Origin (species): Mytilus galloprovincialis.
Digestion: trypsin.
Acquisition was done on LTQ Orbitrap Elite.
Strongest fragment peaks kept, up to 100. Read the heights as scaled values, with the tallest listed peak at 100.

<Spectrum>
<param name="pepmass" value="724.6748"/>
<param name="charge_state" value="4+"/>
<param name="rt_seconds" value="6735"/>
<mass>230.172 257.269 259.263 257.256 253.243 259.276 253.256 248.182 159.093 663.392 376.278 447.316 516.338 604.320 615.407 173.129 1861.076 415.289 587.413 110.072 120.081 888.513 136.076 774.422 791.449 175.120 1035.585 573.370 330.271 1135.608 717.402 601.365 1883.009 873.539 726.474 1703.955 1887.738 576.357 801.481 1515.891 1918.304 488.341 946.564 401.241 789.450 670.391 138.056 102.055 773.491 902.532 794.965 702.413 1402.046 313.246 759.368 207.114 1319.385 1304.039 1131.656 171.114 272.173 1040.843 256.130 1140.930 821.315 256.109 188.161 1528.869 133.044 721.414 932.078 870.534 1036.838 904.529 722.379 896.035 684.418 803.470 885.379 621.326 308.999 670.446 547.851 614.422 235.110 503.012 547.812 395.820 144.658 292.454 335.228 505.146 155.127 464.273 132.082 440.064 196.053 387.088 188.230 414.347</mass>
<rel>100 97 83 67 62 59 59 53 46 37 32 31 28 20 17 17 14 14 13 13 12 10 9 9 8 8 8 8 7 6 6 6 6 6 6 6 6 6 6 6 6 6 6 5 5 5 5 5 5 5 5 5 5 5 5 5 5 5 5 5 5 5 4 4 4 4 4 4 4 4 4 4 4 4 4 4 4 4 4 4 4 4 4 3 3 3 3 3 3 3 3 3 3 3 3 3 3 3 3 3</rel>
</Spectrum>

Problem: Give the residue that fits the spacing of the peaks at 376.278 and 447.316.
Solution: The gap comes to 71.038. The residue that fits is alanine (A), residue mass 71.037.

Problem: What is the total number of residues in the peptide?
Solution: Its length is 21 residues.

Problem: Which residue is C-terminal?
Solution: It is lysine (K).

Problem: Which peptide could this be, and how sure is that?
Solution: VTGK[TMT6plex]WSFGPTLK[TMT6plex]GSSLQSEAK[TMT6plex] (secure, 99%)

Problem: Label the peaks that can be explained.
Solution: y1 (376.278); y2 (447.316); y3 (576.357); y4 (663.392); y5 (791.449); y6 (904.529); y9 (1135.608); y11^2 (803.470); y13^2 (902.532); y14 (1861.076); b4 (615.407); b5 (801.481); b5^2 (401.241); b6 (888.513); b7 (1035.585); b16^3 (702.413); y5-NH3 (774.422); y11-NH3^2 (794.965); a2 (173.129); a4 (587.413); a5 (773.491); int GPT (256.130); int TGK[TMT6plex] (516.338); int GK[TMT6plex]W (601.365); int PTLK[TMT6plex]G (726.474); imm. E (102.055); imm. F (120.081); imm. W (159.093); tag ion (230.172)

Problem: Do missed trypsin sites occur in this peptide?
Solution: Yes: after K4 and K12 (2 in all).